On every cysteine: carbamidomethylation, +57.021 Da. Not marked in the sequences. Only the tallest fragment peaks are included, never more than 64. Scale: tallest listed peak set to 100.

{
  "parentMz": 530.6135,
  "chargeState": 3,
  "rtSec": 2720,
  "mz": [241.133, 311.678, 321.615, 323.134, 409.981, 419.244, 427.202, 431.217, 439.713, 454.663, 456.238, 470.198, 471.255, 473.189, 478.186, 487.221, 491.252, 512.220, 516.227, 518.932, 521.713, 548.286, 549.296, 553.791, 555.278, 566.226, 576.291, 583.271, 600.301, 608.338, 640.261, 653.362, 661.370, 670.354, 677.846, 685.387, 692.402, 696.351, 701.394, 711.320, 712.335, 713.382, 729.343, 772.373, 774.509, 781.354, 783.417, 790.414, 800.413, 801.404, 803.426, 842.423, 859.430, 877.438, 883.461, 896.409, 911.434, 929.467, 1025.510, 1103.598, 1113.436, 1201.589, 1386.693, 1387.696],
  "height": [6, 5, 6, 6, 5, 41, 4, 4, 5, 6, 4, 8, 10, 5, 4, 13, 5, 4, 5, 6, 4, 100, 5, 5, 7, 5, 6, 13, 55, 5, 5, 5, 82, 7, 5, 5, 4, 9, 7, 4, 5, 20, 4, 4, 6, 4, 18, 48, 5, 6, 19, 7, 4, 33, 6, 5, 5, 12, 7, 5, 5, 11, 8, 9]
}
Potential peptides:
1. DNKEILSELEMIR, 99%
Modified residues: none
Formula: C67H116N18O24S
Error: +3.5 ppm
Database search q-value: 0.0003
Order not fixed by the main ion series: D1-E4, M11-R13
Matched peaks: 419.24 y(3)+; 487.22 b(4)+; 548.29 y(4)+; 583.27 b(5)-NH3+; 600.30 b(5)+; 661.37 y(5)+; 685.39 a(6)+; 696.35 b(6)-NH3+; 713.38 b(6)+; 790.41 y(6)+; 800.41 b(7)+; 859.43 y(7)-H2O+; 877.44 y(7)+; 911.43 b(8)-H2O+; 929.47 b(8)+; 1025.51 b(9)-NH3+; 1103.60 y(9)+

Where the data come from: The analysed material came from Flavobacterium johnsoniae. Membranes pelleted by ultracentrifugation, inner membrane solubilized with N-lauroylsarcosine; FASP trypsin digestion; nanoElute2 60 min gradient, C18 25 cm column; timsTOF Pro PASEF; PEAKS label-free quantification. Proteins were cut into peptides with trypsin. Mass spectrometer: timsTOF Pro.